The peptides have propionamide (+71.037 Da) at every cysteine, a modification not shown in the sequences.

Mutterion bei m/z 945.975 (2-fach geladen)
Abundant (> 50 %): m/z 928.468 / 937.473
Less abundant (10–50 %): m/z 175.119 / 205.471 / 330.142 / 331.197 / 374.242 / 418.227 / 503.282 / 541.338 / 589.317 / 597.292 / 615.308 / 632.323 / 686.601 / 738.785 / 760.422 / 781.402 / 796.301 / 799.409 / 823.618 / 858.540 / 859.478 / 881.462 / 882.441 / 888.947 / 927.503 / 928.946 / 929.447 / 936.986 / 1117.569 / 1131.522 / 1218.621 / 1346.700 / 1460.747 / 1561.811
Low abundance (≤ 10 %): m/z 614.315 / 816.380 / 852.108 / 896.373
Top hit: NSQTNKTEEVKEENLK (99%)
Theoretical neutral mass: 1889.9330 Da
Species: Homo sapiens
Neutral mass: 1889.935 Da
Order not shown by the fragments: S2-Q3, L15-K16
What each peak is: 937.473 precursor-NH3^2, 936.986 precursor-H2O^2, 1218.621 y10, 760.422 y6, 1131.522 b10, 1561.811 y13, 632.323 y5, 1117.569 y9, 859.478 y7, 781.402 y13^2, 503.282 y4, 1460.747 y12, 615.308 y5-NH3, 374.242 y3, 888.947 y15^2, 1346.700 y11, 330.142 b3, 614.315 y5-H2O, 816.380 b14^2

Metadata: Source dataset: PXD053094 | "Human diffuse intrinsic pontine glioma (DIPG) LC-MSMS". The origin of the sample is Homo sapiens. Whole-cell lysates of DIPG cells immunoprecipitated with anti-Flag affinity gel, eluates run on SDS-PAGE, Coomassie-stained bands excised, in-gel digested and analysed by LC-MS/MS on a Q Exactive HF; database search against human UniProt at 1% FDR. Conditions of this sample: material: anti-Flag immunoprecipitate from whole-cell lysate; extract: Flag affinity pull-down, SDS-PAGE gel bands. Enzyme: trypsin. The measurements used Q Exactive HF as the mass spectrometer and HCD for fragmentation.